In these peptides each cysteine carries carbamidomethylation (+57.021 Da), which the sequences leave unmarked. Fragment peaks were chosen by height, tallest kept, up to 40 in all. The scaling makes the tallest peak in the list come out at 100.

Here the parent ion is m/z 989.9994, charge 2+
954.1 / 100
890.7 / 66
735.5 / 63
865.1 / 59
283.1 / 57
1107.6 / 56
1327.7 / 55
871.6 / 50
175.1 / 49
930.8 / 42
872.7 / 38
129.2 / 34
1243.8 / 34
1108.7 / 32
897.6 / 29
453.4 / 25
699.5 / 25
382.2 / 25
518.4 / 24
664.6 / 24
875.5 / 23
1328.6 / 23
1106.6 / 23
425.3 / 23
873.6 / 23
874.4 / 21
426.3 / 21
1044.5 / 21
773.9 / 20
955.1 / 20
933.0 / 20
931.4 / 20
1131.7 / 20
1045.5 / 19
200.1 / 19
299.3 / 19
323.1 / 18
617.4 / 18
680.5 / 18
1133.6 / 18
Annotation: y1 +R 175.1 | y9 1044.5 | y10 +S 1131.7 | y12 +PV 1327.7 | y12^2 664.6 | y17^2 890.7 | b2 +AQ 200.1 | y12 isotope 1328.6
First choice: AQPGQVAPVSHGCPSALFR
Confidence: 90%
PTMs: only the fixed ones
Chemical formula: C86H135N27O25S
Calculated monoisotopic mass: 1977.9843 Da
Share of listed intensity explained: 21%
Species: Mycolicibacterium smegmatis
Precursor neutral mass: 1977.984 Da
Order not fixed by the main ion series: A1-Q2, P3-A7, P8-V9, H11-F18

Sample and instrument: Biological source: Mycolicibacterium smegmatis. The sample: material: whole cells; medium: Middlebrook 7H9; time: mid-exponential phase (OD600 0.8); genotype: nagA deletion mutant. Enzyme used for proteolysis: trypsin. Mass spectrometer used: Orbitrap Fusion. The fragment scans are low resolution (about ±0.5 m/z).